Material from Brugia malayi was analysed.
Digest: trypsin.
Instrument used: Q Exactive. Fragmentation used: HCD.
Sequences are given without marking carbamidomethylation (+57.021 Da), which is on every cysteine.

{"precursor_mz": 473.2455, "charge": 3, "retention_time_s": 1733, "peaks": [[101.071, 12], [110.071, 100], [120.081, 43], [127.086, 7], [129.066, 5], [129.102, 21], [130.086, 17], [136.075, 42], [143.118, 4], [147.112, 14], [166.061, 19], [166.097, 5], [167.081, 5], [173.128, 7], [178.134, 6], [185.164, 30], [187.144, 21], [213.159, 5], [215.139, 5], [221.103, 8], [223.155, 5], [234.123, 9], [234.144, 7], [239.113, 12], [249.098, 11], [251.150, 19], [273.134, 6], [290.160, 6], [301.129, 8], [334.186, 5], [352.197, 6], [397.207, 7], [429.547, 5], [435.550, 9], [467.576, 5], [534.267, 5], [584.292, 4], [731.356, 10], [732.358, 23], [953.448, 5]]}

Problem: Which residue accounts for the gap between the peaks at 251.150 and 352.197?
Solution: Subtraction gives 101.047, which matches the residue mass of threonine (T) (101.048).

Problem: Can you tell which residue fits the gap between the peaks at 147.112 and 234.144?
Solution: The separation is 87.032, consistent with serine (S) at residue mass 87.032.

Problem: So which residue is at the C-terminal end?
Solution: It is lysine (K).

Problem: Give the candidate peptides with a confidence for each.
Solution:
1. IHTLYQQHYSK (very strong, 99%)

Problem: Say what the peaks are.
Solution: immonium Q 101.071 | immonium H 110.071 | y1-H2O 129.102 | y1-NH3 130.086 | immonium Y 136.075 | y1 147.112 | internal-TL-CO 187.144 | internal-TL 215.139 | internal-HT-H2O 221.103 | a2 223.155 | y2 234.144 | internal-HT 239.113 | b2 251.150 | internal-HY-CO 273.134 | internal-HY 301.129 | b3-H2O 334.186 | b3 352.197 | y3 397.207 | y10+++ 435.550 | y4 534.267 | y9++ 584.292 | y7 953.448